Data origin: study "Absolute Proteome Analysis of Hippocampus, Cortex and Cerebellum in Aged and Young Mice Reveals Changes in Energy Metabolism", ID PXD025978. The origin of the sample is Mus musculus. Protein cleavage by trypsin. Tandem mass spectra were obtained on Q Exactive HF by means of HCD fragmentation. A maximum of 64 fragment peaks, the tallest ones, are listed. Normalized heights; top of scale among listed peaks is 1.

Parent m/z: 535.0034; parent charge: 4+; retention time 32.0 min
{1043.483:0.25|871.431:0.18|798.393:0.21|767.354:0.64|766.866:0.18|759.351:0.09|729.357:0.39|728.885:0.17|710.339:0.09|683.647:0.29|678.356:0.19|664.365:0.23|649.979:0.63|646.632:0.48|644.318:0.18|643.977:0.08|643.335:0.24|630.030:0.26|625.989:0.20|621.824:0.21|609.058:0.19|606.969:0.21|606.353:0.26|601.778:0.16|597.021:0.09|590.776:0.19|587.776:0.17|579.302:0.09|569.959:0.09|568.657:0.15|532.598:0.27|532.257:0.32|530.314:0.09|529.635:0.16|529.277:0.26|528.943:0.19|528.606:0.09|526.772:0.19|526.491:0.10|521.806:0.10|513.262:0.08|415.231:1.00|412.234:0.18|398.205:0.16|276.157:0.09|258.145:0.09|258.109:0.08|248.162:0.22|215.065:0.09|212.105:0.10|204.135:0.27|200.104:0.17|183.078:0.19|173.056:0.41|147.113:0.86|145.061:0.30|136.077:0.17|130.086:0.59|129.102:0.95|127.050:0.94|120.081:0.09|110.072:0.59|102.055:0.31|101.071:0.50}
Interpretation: GDQELHGDQTRIQEDPNGK
How sure: 99%
Calculated mass: 2135.9832 Da | Bond coverage: 9 of 18 | Protein match: Cell adhesion molecule 3 (Cadm3, Q99N28) | Protein positions: 166-184 | Organism: Mus musculus | Neutral mass: 2135.984 Da
Fragment ions: 415.231 (y4) | 129.102 (y1-H2O) | 147.113 (y1) | 110.072 (imm H) | 130.086 (y1-NH3) | 101.071 (imm Q) | 173.056 (b2) | 729.357 (y13 2+) | 532.257 (y14 3+) | 102.055 (imm E) | 145.061 (a2) | 204.135 (y2) | 643.335 (y11 2+) | 398.205 (y4-NH3) | 579.302 (y10 2+) | 569.959 (y15 3+)